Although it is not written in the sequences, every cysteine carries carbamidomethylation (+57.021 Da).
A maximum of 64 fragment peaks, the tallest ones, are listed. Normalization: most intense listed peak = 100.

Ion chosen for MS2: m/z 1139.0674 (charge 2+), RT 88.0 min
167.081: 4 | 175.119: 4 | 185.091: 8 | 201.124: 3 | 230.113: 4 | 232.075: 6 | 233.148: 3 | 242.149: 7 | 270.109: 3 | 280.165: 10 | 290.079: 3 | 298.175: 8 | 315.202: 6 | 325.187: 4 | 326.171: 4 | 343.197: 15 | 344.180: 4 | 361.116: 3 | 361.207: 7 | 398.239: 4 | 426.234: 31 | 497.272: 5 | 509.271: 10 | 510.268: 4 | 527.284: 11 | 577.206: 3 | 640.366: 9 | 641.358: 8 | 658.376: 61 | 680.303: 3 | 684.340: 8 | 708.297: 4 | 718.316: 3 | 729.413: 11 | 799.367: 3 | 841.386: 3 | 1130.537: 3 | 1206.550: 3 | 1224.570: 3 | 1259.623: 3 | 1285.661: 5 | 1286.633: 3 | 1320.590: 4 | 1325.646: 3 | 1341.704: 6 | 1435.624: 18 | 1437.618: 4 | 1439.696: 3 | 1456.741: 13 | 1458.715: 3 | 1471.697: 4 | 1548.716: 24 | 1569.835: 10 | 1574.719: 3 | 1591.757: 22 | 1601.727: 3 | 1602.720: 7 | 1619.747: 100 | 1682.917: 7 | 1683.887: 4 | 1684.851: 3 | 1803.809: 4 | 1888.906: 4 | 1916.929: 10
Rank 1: ACESFLLDNRNDLAPSLQTL [secure, 99%]
PTMs: only the fixed ones | Elemental formula: C97H157N27O34S | Theoretical neutral mass: 2276.1107 Da | Mass error: +4.2 ppm | Explained intensity: 83% | Backbone bonds with an ion: 14 of 19 | Protein's organism: Mus musculus | Measured neutral mass: 2276.120 Da | Order taken from the database: A1-C2, S4-F5, N9-R10, P15-S16, T19-L20
Explained peaks:
  167.081 int. PS-H2O
  185.091 int. PS
  201.124 int. SL
  230.113 int. QT
  232.075 b2
  233.148 y2
  242.149 int. LQ
  280.165 int. PSL-H2O
  290.079 int. CE
  298.175 int. PSL
  343.197 y3-H2O
  344.180 y3-NH3
  361.116 b3
  361.207 y3
  426.234 int. PSLQ
  527.284 int. PSLQT
  577.206 b5-H2O
  640.366 y6-H2O
  641.358 y6-NH3
  658.376 y6
  680.303 a6
  708.297 b6
  718.316 b12^2
  729.413 y7
  1130.537 precursor-NH3^2
  1206.550 b10
  1320.590 b11
  1341.704 y12
  1435.624 b12
  1439.696 y13-NH3
  1456.741 y13
  1548.716 b13
  1569.835 y14
  1591.757 a14
  1601.727 b14-H2O
  1602.720 b14-NH3
  1619.747 b14
  1682.917 y15
  1803.809 b16
  1916.929 b17

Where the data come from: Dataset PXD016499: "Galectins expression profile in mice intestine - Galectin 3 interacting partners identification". Derived from Mus musculus. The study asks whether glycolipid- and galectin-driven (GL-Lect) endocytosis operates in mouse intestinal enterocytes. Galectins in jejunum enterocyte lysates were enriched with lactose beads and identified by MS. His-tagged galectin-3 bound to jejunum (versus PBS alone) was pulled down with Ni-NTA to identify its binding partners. Conditions of this sample: strain: C57BL/6; material: jejunum enterocytes. Peptides were generated by digestion with trypsin. Which fragmentation method? HCD.